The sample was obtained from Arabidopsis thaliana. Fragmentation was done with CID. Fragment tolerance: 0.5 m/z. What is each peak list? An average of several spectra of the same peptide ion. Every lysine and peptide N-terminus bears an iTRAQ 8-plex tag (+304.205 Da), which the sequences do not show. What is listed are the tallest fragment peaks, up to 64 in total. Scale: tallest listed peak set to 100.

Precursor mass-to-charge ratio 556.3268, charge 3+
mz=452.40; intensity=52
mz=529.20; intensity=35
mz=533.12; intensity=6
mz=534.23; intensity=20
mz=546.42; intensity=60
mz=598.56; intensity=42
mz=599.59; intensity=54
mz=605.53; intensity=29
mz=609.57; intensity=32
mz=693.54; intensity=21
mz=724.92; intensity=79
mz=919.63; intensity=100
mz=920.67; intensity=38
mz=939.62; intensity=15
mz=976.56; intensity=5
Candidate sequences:
1. LQMAPELEK (prob. 90%)
Modified residues: only the fixed ones
Formula: C60[13C]14H127N17[15N]2O21S
Explained intensity: 37%
Bond coverage: 3 of 8
Source protein: Formate dehydrogenase, chloroplastic/mitochondrial (FDH1, Q9S7E4)
Position in protein: 229-237
Taxon: Arabidopsis thaliana
Matched peaks: [(693.54, "y3 +LEK"), (919.63, "y5 +PE"), (546.42, "b2 +LQ"), (920.67, "y5 isotope")]